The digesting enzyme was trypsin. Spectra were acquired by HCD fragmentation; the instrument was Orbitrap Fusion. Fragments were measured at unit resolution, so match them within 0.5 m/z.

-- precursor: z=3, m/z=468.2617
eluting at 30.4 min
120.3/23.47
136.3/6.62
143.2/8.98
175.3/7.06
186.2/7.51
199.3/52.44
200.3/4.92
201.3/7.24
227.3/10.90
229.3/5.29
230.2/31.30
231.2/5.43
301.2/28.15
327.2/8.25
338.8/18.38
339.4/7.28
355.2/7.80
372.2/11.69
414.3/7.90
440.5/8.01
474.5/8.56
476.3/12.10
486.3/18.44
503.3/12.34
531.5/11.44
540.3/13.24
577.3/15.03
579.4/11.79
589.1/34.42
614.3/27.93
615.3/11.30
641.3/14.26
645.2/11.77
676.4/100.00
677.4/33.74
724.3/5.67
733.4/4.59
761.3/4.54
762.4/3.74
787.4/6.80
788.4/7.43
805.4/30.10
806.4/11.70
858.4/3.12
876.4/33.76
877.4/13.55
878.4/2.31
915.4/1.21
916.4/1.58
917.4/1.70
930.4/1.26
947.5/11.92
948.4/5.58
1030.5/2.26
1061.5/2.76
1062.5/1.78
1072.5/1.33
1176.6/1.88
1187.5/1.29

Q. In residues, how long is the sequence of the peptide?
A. It contains 12 residues.

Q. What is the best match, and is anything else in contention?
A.
  LLDNAAEPYRIK [0.99]

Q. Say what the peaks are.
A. 676.4 (y5) | 199.3 (a2) | 589.1 (y10^2+) | 876.4 (y7) | 677.4 (y5 13C) | 805.4 (y6) | 338.8 (y5^2+) | 877.4 (y7 13C) | 947.5 (y8) | 579.4 (y4) | 645.2 (y11^2+) | 531.5 (y9^2+) | 474.5 (y8^2+) | 355.2 (b7-H2O^2+) | 788.4 (y6-NH3) | 787.4 (y6-H2O) | 136.3 (imm. Y) | 948.4 (y8 13C) | 858.4 (y7-H2O) | 1061.5 (y9) | 1176.6 (y10) | 1062.5 (y9 13C)

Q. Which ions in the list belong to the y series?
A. y4, y5, y6, y7, y8, y9, y10 and y11.

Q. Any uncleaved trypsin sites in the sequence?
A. No cut occurred after R10, so the count is 1.

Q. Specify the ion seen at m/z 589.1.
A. Ion y10^2+ is the peak at m/z 589.1: the last 10 residues (DNAAEPYRIK), charge 2+.

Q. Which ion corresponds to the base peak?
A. Peak m/z 676.4 -> y5: the last 5 residues (PYRIK), charge 1+.